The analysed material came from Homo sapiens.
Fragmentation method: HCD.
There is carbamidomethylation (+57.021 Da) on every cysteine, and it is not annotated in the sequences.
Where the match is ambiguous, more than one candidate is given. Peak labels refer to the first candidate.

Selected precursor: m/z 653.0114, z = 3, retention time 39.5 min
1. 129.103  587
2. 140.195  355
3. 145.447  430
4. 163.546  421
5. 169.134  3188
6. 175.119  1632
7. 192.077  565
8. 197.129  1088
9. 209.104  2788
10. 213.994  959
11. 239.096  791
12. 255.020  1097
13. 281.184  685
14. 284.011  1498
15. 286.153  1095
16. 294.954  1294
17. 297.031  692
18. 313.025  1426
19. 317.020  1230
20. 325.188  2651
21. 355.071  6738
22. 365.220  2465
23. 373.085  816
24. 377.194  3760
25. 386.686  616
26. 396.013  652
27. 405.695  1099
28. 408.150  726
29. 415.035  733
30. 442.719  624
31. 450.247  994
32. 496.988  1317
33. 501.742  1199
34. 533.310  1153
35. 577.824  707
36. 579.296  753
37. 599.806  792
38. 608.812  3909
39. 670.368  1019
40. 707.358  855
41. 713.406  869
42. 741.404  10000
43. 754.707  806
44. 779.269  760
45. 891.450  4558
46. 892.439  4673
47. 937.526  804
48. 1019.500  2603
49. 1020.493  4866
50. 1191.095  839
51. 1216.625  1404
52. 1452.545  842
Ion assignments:
mz,ion
175.119,y_1
450.247,y_3
579.296,y_4
707.358,y_5
892.439,y_7
1020.493,y_8
1216.625,y_10
608.812,y_10^2+
209.104,b_2
377.194,b_4
286.153,b_6^2+
670.368,b_7
741.404,b_8
937.526,b_10
169.134,int(PV-CO)
197.129,int(PV)
325.188,int(PVQ)
365.220,int(APPV)
533.310,int(PAPPVA)
Proposed peptide: AHPAPPVAPVQGQQQ[Deamidated]FQR
Conf.: 70%
Also possible: AHPAPPVAPVQGQQ[Deamidated]QFQR (10%); AHPAPPVAPVQ[Deamidated]GQQQFQR (5%)
Same sequence; the site is what is uncertain.
Protein match: Paired amphipathic helix protein Sin3a (SIN3A, Q96ST3); Location: 103-120; Organism: Homo sapiens